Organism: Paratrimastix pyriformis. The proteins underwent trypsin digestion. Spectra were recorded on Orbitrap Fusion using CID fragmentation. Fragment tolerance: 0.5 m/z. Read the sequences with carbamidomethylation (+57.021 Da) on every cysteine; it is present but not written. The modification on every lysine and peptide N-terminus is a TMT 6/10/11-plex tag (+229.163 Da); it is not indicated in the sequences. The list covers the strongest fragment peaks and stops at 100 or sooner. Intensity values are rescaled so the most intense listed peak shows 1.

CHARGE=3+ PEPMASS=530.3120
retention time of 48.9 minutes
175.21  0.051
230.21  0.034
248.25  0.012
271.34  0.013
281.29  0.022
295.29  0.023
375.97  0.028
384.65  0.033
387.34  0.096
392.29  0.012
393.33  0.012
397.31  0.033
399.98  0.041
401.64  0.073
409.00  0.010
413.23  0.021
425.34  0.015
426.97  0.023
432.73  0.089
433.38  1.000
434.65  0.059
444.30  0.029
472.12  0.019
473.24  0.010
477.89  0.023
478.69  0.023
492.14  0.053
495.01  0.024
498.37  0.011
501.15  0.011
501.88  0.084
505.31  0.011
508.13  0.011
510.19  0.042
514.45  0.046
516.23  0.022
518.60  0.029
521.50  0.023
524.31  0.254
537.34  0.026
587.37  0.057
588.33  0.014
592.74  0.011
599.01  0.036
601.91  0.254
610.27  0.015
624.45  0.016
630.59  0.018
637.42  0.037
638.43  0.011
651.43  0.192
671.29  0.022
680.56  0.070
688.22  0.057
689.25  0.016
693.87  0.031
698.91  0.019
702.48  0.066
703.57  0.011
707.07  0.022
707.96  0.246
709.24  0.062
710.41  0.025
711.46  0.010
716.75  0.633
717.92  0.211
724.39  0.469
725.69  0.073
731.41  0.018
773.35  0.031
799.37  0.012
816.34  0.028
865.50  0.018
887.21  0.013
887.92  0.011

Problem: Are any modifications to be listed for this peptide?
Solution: No, there is none to report.

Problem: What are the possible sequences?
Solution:
- YKDHAEVLR (confidence 99%)

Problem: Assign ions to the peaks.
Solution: 175.21 [y1], 387.34 [y3], 433.38 [b3²⁺], 501.88 [b4²⁺], 516.23 [y4], 524.31 [precursor-H2O³⁺], 537.34 [b5²⁺], 587.37 [y5], 588.33 [y5 iso1], 599.01 [y8²⁺], 601.91 [b6²⁺], 651.43 [b7²⁺], 707.96 [b8²⁺], 724.39 [y6]